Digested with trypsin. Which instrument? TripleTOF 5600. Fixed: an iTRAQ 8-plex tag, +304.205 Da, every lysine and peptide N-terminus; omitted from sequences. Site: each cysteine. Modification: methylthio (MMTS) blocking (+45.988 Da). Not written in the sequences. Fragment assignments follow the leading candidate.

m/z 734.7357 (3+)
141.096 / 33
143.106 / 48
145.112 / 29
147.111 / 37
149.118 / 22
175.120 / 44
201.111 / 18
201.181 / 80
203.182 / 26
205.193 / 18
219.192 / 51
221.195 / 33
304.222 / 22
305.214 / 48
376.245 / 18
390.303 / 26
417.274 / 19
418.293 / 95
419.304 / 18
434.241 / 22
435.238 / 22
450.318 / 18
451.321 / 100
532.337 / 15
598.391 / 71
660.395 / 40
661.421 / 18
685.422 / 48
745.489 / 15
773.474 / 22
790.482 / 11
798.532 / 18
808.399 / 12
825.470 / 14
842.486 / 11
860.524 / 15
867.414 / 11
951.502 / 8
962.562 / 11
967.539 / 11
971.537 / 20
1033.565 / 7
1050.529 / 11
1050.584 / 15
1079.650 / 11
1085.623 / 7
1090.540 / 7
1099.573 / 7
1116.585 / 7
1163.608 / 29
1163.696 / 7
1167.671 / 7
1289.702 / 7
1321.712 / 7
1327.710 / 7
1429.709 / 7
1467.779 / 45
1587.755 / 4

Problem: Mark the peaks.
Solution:
y1 +K: 451.321
y2 +F: 598.391
y3 +S: 685.422
y10: 1429.709
b1 +I: 418.293
b2 +N: 532.337
b3 +Q: 660.395
b4 +L: 773.474
b5 +S: 860.524
b6-H2O: 971.537
b12-NH3: 1587.755
a1: 390.303
a4: 745.489
cleaved tag: 305.214

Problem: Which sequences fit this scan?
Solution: INQLSEENGDLSFK
Reliability: 99%

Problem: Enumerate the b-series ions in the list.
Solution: b1, b2, b3, b4 and b5.

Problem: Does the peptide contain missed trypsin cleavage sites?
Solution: No.